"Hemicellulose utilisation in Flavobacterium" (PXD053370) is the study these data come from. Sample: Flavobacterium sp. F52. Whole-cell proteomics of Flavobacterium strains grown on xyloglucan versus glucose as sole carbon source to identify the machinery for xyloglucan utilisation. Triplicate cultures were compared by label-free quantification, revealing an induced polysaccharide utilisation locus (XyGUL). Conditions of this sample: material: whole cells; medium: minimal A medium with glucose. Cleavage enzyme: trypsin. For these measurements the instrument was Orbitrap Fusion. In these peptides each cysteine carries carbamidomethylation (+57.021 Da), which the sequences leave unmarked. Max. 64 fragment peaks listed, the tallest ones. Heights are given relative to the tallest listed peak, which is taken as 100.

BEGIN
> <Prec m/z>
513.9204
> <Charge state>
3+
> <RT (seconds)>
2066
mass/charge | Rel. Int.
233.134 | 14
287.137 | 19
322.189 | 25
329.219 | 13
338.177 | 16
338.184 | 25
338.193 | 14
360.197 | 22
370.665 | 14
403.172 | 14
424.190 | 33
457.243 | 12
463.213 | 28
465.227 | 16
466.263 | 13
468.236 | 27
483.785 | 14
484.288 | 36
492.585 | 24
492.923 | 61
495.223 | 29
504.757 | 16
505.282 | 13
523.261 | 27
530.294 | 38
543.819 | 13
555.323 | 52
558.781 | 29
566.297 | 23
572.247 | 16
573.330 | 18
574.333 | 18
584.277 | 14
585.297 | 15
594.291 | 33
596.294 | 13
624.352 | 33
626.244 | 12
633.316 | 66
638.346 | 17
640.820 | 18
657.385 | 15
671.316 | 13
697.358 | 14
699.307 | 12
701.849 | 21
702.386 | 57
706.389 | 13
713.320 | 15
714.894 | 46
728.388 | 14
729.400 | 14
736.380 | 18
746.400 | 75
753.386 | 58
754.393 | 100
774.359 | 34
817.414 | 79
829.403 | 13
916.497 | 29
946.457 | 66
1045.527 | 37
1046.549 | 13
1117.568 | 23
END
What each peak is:
mz,ion
484.29,y4
555.32,y5 +A
702.39,y6 +F
817.41,y7 +D
946.46,y8 +E
1045.53,y9 +V
523.26,y9++
558.78,y10++ +A
424.19,b3 +M[Oxidation]LY
495.22,b4 +A
594.29,b5 +V
329.22,y3-H2O
465.23,y8-NH3++
530.29,b5-CH4SO
774.36,b7-CH4SO
233.13,a2
566.30,a5
492.59,precursor-CH4SO+++
338.18,HLS internal
463.21,YAVE internal
Candidate sequences:
#1 M[Oxidation]LYAVEDFAHLSK (confidence 99%)
Monoisotopic mass: 1538.7439 Da; Protein match: DNA-directed RNA polymerase subunit beta (rpoB, A0A444W1D3); Observed mass: 1538.739 Da; Order taken from the database: M1-Y3, H10-K13